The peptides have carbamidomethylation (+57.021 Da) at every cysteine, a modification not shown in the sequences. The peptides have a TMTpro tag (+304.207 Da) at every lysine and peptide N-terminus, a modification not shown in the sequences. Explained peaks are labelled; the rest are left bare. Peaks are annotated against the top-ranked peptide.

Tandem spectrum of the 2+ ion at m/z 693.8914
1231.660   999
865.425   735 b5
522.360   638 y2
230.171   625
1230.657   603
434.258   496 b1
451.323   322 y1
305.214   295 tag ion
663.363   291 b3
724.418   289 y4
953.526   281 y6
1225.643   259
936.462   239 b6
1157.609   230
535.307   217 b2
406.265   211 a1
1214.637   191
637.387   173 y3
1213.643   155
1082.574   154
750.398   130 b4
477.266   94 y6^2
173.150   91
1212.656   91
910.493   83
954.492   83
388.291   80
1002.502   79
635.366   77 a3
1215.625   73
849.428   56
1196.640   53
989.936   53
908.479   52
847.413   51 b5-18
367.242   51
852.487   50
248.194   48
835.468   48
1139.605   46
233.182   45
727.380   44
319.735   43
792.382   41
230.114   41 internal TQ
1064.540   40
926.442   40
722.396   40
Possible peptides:
#1 ETQSDAK 0.99
Modifications: only the fixed ones; Mass error: +2.5 ppm; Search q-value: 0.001; Taxon: Mus musculus; Order not shown by the fragments: none

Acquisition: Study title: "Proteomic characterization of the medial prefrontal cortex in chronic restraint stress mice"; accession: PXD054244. The biological source of the sample is Mus musculus. Conditions of this sample: material: medial prefrontal cortex. The enzyme used for digestion was trypsin. Recorded on Orbitrap Fusion Lumos.